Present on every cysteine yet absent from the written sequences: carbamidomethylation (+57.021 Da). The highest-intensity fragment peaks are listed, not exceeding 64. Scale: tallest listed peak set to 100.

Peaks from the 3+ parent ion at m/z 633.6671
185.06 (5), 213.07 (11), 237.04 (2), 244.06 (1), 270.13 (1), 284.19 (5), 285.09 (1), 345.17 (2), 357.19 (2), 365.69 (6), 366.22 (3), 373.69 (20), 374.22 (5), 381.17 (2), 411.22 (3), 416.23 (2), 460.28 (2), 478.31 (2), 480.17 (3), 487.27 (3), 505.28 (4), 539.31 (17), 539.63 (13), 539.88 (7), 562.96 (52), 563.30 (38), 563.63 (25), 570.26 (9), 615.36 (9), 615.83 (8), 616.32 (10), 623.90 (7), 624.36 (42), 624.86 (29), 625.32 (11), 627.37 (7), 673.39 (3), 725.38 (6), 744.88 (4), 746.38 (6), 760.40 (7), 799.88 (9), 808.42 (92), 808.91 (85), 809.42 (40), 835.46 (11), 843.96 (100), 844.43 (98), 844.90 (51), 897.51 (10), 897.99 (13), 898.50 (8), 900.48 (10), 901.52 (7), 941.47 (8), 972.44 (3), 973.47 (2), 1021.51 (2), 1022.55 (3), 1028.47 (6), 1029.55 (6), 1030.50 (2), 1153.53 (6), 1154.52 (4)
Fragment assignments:
mz,ion
746.38,y6
373.69,y6^2
808.42,y12^2
539.63,y12^3
843.96,y13^2
562.96,y13^3
900.48,y14^2
213.07,b2
284.19,b3
1153.53,b9
615.36,y5-H2O
616.32,y5-NH3
1029.55,y8-H2O
624.86,b10-H2O^2
725.38,b12-H2O^2
185.06,a2
799.88,y12-NH3^2 or y12-H2O^2
1030.50,y8-H2O iso1
1154.52,b9 iso1
Proposed peptides: {"VIAPWREWDLNSREK": "90%"}
Mods: none
Molecular formula: C86H131N25O24
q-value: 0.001
Taxon: Acidithiobacillus caldus
Precursor neutral mass: 1897.979 Da

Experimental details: Organism of origin: Acidithiobacillus caldus. Experimental condition: material: planktonic cells. The protease here was trypsin. The instrument was LTQ Orbitrap Elite. Fragment m/z values are accurate only to about 0.5.